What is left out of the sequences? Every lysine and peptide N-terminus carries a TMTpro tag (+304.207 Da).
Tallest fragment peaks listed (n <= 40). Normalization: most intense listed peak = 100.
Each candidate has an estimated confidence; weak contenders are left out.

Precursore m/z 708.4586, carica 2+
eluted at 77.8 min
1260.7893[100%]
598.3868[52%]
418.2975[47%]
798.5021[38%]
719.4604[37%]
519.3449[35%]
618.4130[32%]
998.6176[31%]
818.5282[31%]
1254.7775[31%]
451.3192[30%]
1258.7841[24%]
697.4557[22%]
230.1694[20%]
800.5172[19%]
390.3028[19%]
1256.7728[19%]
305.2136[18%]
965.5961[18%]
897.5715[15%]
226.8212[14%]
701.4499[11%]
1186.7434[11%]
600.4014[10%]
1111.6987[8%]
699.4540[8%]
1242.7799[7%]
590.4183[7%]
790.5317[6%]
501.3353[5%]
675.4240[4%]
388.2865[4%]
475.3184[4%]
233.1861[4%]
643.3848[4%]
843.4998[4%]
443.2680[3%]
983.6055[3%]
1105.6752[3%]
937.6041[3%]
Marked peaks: {"y1+": 451.3192, "y2+": 598.3868, "y3+": 697.4557, "y4+": 798.5021, "y5+": 897.5715, "y6+": 998.6176, "b1+": 418.2975, "b2+": 519.3449, "b3+": 618.4130, "b4+": 719.4604, "b5+": 818.5282, "b6+": 965.5961, "b2-H2O+": 501.3353, "b3-H2O+": 600.4014, "b4-H2O+": 701.4499, "b5-H2O+": 800.5172, "a1+": 390.3028, "a3+": 590.4183, "a5+": 790.5317, "a6+": 937.6041, "parent-H2O++": 699.4540, "whole tag": 305.2136}
Suggested sequence: LTVTVFK
Est. probability: 50%
Lower-ranked matches: ITVTVFK (50%)
Mass alone cannot separate the I and L versions.
Observed mass: 1414.903 Da

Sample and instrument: Enzyme: trypsin. Instrument used: Orbitrap Fusion Lumos.